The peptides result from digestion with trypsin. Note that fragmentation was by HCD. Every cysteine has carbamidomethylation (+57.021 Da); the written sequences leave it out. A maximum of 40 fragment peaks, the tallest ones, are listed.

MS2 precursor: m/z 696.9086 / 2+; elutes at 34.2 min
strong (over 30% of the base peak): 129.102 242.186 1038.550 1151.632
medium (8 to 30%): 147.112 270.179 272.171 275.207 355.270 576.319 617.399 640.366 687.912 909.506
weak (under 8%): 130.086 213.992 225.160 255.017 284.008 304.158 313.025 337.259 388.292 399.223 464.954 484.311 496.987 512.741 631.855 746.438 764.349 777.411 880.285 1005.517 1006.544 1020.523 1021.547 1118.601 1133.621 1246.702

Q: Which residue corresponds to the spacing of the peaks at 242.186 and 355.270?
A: The gap amounts to 113.084; the matching residue is leucine or isoleucine (L/I) at residue mass 113.084.

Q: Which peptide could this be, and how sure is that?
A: LKLEYETQIKK
Estimated confidence: 99%

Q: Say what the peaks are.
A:
y1-H2O: 129.102
y1-NH3: 130.086
y1: 147.112
b2-NH3: 225.160
b2: 242.186
y2: 275.207
b3-H2O: 337.259
b3: 355.270
y3: 388.292
b4: 484.311
y9^2: 576.319
y5: 617.399
y10-NH3^2: 631.855
y10^2: 640.366
y6: 746.438
y7: 909.506
b8: 1005.517
y8-H2O: 1020.523
y8: 1038.550
b9: 1118.601
y9-H2O: 1133.621
y9: 1151.632
b10: 1246.702

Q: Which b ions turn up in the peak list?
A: b2, b3, b4, b8, b9 and b10.

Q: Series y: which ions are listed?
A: y1, y2, y3, y5, y6, y7, y8, y9 and y10.

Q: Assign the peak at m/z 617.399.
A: Ion: y5. m/z: 617.399. Corresponds to the last 5 residues (TQIKK), charge 1+.